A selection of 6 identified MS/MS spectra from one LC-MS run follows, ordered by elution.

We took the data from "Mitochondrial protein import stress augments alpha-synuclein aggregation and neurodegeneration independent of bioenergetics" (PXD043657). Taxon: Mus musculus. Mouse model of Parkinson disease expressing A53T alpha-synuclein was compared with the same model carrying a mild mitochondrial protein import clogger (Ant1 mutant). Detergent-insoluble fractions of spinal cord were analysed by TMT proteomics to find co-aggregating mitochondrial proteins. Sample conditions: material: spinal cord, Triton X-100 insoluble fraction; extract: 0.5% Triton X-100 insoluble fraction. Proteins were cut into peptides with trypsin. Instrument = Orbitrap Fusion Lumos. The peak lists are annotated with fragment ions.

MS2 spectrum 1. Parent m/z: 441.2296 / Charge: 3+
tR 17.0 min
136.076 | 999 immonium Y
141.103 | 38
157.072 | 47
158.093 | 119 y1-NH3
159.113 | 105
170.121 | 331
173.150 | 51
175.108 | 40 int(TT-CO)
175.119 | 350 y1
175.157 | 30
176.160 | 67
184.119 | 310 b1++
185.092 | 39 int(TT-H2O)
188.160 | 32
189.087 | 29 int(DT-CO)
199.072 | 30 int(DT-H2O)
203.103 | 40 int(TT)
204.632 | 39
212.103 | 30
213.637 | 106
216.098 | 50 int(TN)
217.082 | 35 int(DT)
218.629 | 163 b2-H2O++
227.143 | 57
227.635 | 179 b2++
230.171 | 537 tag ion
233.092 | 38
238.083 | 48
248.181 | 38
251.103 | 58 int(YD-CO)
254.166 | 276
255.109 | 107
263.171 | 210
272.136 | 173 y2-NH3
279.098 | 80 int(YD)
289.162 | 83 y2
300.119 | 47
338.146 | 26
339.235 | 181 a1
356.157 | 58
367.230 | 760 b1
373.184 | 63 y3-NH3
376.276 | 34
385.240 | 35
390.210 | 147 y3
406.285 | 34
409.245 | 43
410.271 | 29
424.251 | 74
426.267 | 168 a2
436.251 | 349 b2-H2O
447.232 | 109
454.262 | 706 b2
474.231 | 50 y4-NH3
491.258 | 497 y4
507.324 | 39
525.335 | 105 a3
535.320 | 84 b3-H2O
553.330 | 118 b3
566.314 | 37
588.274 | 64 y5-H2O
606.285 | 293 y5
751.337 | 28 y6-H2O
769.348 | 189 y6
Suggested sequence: (tmt)-HSVYDTTNR - 0.99

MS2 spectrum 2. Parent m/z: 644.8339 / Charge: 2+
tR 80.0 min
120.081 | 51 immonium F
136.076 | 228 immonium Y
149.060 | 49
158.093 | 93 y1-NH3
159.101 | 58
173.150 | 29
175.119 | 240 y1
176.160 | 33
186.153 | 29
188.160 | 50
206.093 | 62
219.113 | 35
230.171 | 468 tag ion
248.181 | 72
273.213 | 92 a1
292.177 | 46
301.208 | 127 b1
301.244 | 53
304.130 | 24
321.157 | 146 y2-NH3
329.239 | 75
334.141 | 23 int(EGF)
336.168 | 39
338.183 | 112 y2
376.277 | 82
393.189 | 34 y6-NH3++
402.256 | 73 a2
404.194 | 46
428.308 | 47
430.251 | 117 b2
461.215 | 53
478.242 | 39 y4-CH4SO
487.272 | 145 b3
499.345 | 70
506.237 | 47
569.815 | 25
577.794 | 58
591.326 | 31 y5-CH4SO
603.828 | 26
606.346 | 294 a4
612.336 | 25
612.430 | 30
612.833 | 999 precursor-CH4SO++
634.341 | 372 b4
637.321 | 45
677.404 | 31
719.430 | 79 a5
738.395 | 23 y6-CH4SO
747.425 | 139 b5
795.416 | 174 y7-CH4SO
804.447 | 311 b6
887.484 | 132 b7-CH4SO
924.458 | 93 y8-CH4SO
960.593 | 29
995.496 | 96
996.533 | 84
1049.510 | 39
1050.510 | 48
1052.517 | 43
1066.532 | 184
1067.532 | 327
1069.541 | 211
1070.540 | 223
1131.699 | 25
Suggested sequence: (tmt)-AEGFLGM(ox)YR - 0.99

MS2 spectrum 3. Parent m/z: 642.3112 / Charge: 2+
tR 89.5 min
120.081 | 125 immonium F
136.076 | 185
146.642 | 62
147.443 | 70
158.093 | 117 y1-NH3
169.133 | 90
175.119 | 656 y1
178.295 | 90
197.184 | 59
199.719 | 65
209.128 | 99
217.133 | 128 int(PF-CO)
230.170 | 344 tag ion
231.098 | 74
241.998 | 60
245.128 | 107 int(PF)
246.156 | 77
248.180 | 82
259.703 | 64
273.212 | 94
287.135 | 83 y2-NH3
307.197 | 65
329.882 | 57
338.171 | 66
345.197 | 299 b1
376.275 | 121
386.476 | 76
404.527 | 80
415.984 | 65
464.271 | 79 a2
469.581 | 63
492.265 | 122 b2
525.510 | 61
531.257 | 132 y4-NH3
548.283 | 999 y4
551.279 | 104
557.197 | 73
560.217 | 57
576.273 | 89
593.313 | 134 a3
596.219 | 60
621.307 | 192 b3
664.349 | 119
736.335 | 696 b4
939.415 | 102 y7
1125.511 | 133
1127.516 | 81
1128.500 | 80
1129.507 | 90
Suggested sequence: (tmt)-DFEDPFER - 0.98

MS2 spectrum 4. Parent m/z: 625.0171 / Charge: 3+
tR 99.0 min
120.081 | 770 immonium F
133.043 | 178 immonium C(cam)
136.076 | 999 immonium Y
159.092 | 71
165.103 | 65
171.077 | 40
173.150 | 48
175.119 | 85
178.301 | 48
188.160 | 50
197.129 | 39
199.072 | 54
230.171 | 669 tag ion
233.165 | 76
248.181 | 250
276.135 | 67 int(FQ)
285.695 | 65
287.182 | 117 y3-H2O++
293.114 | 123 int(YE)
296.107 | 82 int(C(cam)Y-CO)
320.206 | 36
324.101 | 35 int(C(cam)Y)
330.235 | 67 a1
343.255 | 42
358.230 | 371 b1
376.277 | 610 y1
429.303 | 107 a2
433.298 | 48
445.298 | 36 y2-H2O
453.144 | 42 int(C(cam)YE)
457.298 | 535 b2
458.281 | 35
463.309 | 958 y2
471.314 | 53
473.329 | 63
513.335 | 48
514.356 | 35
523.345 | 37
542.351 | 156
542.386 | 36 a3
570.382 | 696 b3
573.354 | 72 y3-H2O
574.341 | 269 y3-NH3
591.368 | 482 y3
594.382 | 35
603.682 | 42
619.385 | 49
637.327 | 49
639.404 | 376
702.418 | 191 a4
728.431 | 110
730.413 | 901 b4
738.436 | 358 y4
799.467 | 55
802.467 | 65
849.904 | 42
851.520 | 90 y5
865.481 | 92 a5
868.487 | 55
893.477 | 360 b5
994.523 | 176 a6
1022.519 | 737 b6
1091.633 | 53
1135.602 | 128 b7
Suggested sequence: (tmt)-QVLC(cam)YELFQSK(tmt) - 0.99

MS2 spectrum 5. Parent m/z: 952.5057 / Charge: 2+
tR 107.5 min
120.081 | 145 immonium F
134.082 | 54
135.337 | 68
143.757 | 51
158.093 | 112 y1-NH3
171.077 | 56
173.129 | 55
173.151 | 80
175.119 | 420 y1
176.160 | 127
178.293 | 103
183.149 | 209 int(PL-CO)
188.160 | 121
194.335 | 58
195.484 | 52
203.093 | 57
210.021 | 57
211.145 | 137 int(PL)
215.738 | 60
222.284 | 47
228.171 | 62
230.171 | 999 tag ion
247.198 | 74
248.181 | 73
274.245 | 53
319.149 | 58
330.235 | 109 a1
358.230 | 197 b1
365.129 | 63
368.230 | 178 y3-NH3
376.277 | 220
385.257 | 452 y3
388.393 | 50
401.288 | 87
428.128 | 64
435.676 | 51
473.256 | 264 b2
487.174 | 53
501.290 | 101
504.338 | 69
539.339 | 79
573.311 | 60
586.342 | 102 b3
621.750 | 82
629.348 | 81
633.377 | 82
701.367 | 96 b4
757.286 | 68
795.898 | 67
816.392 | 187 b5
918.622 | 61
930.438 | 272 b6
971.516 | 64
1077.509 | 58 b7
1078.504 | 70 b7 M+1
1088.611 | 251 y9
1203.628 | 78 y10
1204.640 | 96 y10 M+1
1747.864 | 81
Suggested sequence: (tmt)-QDLDDNFISLEPLR - 0.99

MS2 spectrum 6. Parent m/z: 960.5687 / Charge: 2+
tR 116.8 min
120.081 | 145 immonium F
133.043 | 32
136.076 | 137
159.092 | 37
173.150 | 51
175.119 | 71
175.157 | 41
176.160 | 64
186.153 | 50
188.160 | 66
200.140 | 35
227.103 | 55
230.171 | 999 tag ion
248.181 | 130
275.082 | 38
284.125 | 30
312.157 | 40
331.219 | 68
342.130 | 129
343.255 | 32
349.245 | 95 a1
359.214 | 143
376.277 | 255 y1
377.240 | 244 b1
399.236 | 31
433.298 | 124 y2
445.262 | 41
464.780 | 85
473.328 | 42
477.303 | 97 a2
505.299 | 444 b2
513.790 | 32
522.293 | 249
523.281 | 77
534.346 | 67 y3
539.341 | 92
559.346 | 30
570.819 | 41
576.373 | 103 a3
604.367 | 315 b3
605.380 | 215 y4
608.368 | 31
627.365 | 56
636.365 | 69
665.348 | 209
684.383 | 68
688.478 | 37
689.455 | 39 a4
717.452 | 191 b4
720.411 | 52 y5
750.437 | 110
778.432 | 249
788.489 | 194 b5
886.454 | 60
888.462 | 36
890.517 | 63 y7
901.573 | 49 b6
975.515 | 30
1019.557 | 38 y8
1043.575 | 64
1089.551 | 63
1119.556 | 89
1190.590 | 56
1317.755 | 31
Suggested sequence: (tmt)-FQVIAIEGLDATGK(tmt) - 0.99
Probably co-isolated: (tmt)-SQYGLPEDAIVYC(cam)NFNQLYK(tmt)/3 at m/z 960.83, with 445.262 [b2] | 539.341 [y2] | 665.348 [b4] | 778.432 [b5] | 1119.556 [b8] | 1190.590 [b9]